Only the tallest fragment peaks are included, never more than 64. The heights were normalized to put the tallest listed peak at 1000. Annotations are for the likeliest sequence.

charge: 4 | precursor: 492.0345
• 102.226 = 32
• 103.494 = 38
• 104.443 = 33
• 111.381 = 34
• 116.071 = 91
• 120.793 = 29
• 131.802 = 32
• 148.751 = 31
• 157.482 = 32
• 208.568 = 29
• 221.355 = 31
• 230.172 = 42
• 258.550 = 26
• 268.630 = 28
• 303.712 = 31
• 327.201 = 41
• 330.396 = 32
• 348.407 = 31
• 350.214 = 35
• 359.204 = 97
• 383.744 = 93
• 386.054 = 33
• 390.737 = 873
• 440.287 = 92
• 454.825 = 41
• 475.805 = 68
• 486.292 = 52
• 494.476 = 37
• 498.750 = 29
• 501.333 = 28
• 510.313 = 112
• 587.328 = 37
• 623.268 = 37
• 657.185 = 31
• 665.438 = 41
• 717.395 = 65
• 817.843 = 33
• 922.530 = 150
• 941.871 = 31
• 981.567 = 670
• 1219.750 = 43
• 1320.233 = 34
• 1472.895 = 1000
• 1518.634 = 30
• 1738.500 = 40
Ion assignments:
717.40 → y4
359.20 → y4²⁺
327.20 → b4²⁺
383.74 → b5²⁺ +I
440.29 → b6²⁺ +L
475.81 → b7²⁺ +A
510.31 → b8-H2O²⁺
230.17 → tag ion
ID: (tmt)-KHSAILASPNPDEK(tmt), less likely, 35%; K(tmt)HSAILASPNPDEK(tmt), less likely, 35%

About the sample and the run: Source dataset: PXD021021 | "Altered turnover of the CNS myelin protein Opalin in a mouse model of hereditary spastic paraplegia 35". The sample was sourced from Mus musculus. Enzyme: trypsin. MS used: LTQ Orbitrap Velos. These are deconvoluted peaks, so an ion of higher charge, the precursor included, can appear at its 1+ m/z.